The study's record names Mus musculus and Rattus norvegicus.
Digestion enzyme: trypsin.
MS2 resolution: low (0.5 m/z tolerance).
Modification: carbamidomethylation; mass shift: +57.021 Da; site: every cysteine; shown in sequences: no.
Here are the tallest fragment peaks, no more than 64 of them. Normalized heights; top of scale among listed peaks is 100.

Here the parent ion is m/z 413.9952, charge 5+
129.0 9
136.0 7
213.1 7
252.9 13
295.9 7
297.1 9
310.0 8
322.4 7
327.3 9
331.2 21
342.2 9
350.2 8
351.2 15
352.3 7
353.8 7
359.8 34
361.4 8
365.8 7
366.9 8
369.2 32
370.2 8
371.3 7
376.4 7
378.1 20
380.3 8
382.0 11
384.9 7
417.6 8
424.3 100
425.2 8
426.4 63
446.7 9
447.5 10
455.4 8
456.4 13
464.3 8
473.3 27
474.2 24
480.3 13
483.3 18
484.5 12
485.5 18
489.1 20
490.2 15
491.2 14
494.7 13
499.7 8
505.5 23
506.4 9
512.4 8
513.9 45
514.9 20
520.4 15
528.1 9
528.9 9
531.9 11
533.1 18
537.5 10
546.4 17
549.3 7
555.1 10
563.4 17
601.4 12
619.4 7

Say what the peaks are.
310.0 y2, 473.3 y3, 601.4 y4, 426.4 y6^2, 331.2 b6^2, 359.8 b7^2, 424.3 b8^2, 136.0 imm(Y)

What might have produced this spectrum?
1. HGNSHQGEPRDYSKYYK (99%)

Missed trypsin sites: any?
The missed-cleavage count is 2, with no cut after R10 and K14.

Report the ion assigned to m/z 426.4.
The m/z 426.4 peak is y6^2, meaning the last 6 residues (YSKYYK), charge 2+.